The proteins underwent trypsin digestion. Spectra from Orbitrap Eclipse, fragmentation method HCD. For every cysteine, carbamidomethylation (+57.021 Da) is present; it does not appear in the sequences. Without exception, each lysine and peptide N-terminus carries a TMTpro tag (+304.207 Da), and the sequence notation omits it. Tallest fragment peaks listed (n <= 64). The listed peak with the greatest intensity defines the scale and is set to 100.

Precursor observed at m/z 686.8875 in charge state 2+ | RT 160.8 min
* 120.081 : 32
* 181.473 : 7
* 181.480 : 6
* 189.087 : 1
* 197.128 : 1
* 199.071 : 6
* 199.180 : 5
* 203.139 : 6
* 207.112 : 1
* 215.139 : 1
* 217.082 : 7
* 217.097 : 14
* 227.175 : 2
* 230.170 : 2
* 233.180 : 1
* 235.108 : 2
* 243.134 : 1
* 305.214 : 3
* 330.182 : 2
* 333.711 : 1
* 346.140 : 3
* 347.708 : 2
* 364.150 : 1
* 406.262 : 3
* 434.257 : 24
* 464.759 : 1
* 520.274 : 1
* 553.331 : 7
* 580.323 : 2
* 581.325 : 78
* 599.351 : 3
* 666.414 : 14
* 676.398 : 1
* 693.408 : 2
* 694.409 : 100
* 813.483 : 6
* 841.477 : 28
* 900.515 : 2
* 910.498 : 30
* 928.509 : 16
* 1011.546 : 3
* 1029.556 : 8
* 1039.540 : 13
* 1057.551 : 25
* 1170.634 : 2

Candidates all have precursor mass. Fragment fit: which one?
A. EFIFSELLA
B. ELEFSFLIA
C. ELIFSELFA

A = EFIFSELLA.

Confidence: 99%
Identified fragments: 120.081 imm. F; 189.087 SE-CO internal; 199.071 SE-H2O internal; 199.180 LL-CO internal; 203.139 y2; 207.112 FS-CO internal; 215.139 EL-CO internal; 217.082 SE internal; 217.097 FS-H2O internal; 227.175 LL internal; 235.108 FS internal; 243.134 EL internal; 305.214 intact tag; 346.140 FSE-H2O internal; 364.150 FSE internal; 406.262 a1; 434.257 b1; 553.331 a2; 581.325 b2; 666.414 a3; 676.398 b3-H2O; 694.409 b3; 813.483 a4; 841.477 b4; 900.515 a5; 910.498 b5-H2O; 928.509 b5; 1029.556 a6; 1039.540 b6-H2O; 1057.551 b6; 1170.634 b7